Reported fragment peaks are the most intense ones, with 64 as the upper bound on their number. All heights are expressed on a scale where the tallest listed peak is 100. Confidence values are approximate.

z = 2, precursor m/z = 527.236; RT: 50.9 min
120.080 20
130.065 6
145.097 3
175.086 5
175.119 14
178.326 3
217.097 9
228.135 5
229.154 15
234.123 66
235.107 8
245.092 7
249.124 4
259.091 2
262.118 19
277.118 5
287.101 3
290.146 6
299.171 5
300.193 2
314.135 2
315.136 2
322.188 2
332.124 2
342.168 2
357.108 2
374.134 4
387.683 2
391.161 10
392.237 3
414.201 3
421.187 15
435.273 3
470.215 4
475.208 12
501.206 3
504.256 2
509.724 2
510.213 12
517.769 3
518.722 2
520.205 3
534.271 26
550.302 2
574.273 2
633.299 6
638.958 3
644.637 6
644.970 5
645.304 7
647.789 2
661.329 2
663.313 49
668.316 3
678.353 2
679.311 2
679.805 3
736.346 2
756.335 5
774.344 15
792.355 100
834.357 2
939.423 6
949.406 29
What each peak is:
y1: 175.12
y2: 290.15
y3: 421.19
y4: 534.27
y5: 663.31
y6: 792.36
y7: 939.42
y7^2: 470.22
b2: 262.12
b3: 391.16
b4: 520.21
y5-H2O: 645.30
y6-H2O: 774.34
b2-NH3: 245.09
b3-NH3: 374.13
a2: 234.12
p-NH3^2: 518.72
int. FE-CO: 249.12
int. EE: 259.09
int. FE: 277.12
immonium F: 120.08
Proposed sequence: NFEELMDR
Chance of being right: 99%
Elemental formula: C44H68N12O16S | Theoretical neutral mass: 1052.4597 Da | Intensity explained: 66% | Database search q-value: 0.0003 | Residues whose order the peaks leave open: none

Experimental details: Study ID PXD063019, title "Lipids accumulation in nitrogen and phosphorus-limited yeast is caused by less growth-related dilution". The study covers Yarrowia lipolytica and Rhodotorula toruloides. Recorded for this sample: strain: IFO0880; material: cells; method: label-free data-dependent acquisition, Orbitrap Fusion Lumos. Proteins were subjected to digestion with trypsin. The data were collected using HCD fragmentation.